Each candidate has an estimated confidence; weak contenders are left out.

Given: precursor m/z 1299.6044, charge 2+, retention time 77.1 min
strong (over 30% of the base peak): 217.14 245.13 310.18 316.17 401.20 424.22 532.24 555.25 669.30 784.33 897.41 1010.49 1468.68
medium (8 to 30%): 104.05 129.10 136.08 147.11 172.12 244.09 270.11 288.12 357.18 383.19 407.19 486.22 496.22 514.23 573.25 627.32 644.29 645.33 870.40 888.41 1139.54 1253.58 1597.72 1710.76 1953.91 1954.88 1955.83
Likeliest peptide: MLATDLGGEIESQNELLDNMNYK
Est. probability: 99%
Lower-ranked matches: none
Formula: C109H176N28O41S2; Calculated mass: 2597.1989 Da; Precursor error: -1.8 ppm; Matched intensity: 87%; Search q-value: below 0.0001; Species: Drosophila melanogaster; Residues whose order the peaks leave open: M1-L2, T4-D5, G7-E9, S12-Q13
Peak identities:
mz,ion
104.05,Imm-M
129.10,y1-18
136.08,Imm-Y
147.11,y1
217.14,a2
244.09,internal NE
245.13,b2
270.11,internal ATD-18
288.12,internal ATD
310.18,y2
316.17,b3
357.18,internal NEL
401.20,internal LATD
407.19,y3-17
424.22,y3
514.23,b5-18
532.24,b5
555.25,y4
627.32,b6-18
645.33,b6
669.30,y5
784.33,y6
870.40,b9-18
888.41,b9
897.41,y7
1010.49,y8
1139.54,y9
1253.58,y10
1468.68,y12
1597.72,y13

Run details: Organism of origin: Drosophila melanogaster. Protease used: trypsin. Instrument = Q Exactive; fragmentation = HCD.